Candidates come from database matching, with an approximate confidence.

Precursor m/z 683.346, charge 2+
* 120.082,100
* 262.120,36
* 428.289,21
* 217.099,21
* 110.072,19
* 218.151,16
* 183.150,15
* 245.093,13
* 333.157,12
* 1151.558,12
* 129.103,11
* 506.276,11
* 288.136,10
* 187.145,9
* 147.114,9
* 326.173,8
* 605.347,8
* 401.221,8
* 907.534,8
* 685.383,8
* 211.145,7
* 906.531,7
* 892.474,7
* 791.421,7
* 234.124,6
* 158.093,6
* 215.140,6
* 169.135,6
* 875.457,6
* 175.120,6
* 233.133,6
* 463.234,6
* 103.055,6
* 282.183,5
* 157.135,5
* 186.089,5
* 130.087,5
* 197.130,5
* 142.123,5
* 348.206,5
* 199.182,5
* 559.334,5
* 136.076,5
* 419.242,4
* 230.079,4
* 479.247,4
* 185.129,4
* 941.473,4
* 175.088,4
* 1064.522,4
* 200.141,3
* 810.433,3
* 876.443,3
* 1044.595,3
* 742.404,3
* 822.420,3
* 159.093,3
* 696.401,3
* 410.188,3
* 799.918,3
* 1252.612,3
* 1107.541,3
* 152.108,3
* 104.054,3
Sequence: LTSGDTWVSPFR (confidence 0.99)
Molecular formula: C62H92N16O19; Theoretical neutral mass: 1364.6725 Da; Protein: Slk19p (KER1, Q5ADT0); Protein positions: 22-33; Species: Candida albicans; Neutral mass: 1364.677 Da
Explained peaks: 120.082 imm F, 1151.558 y10, 506.276 y4, 187.145 a2, 605.347 y5, 892.474 y7, 791.421 y6, 158.093 y1-NH3, 215.140 b2, 175.120 y1, 197.130 b2-H2O, 419.242 y3, 1064.522 y9, 159.093 imm W, 1252.612 y11

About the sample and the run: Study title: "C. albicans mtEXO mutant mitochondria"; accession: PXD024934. The sample was obtained from Candida albicans. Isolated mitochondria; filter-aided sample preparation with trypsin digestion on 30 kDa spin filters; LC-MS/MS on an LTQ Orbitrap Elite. Proteins were digested with trypsin. Instrument used: LTQ Orbitrap Elite. Fragmentation used: HCD.